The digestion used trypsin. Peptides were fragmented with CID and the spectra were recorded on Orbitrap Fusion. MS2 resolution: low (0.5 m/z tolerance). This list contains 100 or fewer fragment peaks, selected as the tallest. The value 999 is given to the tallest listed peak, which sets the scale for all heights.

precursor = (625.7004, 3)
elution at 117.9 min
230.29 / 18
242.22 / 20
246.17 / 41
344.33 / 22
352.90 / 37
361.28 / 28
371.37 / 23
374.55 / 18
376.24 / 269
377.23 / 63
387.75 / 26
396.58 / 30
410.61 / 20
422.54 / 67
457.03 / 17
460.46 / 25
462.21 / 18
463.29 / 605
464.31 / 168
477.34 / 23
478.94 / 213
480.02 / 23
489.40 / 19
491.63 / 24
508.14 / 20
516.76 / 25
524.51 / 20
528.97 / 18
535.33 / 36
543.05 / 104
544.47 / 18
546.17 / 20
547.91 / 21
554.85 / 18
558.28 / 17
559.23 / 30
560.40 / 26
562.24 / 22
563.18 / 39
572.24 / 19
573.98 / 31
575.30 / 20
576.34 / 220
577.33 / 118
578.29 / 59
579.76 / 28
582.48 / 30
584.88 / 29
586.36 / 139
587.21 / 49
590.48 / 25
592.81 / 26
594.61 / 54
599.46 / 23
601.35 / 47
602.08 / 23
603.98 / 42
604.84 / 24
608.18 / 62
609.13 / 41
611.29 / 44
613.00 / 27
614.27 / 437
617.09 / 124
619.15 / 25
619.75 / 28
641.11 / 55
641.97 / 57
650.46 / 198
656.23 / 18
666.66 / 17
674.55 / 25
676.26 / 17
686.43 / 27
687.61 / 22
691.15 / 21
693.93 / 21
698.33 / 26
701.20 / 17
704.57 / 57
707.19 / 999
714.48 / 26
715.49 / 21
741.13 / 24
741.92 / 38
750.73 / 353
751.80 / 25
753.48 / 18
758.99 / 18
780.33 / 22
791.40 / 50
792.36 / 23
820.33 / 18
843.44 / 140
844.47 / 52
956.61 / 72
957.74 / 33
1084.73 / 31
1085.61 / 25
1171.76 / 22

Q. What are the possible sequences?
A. [TMT6plex]-ELEIELQSQLSK[TMT6plex] - 0.99

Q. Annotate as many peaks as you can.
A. y1 (376.24), y1 13C (377.23), y2 (463.29), y2 13C (464.31), b6^2 (478.94), y7^2 (516.76), b7^2 (543.05), y3 (576.34), b8^2 (586.36), b3 (601.35), b9^2 (650.46), b10^2 (707.19), b4 (714.48), b11^2 (750.73), y5 (791.40), y5 13C (792.36), b5 (843.44), b5 13C (844.47), b6 (956.61), b6 13C (957.74), b7 (1084.73), b7 13C (1085.61), b8 (1171.76)